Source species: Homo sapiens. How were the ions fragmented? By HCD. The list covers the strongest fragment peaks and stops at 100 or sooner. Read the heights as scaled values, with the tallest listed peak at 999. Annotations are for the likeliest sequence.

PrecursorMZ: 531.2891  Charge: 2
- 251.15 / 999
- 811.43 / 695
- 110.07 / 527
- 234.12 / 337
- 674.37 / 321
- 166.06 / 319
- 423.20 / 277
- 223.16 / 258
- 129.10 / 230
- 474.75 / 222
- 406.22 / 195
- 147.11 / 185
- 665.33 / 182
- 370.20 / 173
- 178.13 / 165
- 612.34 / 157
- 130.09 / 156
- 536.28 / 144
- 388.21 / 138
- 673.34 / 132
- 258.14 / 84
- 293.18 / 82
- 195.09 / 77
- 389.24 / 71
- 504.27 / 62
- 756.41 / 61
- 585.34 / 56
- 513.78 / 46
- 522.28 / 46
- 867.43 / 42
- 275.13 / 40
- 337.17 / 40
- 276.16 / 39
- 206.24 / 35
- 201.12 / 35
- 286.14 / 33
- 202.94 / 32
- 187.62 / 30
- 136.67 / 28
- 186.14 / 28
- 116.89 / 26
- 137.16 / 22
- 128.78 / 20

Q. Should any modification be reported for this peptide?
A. No, nothing to report.

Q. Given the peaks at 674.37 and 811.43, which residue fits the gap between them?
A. They sit 137.06 apart, and that matches histidine (H) (residue mass 137.06).

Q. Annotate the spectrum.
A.
110.07: imm. H
129.10: y1-18
130.09: y1-17
147.11: y1
195.09: int(HG)
223.16: a2
251.15: b2
258.14: y2-18
275.13: int(HH)
276.16: y2
286.14: int(GID)
337.17: b6^2+
370.20: b3-18
388.21: b3
389.24: y3
406.22: y7^2+
423.20: int(HGID)
474.75: y8^2+
504.27: y4
522.28: precursor-18^2+
673.34: b6
674.37: y6
811.43: y7

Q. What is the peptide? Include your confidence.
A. LHHGIDLEK
Assignment confidence: confident, 99%

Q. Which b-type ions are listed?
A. b2, b3 and b6.

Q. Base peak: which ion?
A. mz=251.15; ion=b2; description=the first 2 residues (LH), charge 1+

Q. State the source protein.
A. Aspartate--tRNA ligase, cytoplasmic (DARS1, P14868), residues 443 to 451.

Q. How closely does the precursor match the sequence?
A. Calculated m/z 531.2905 implies an error of -2.7 ppm.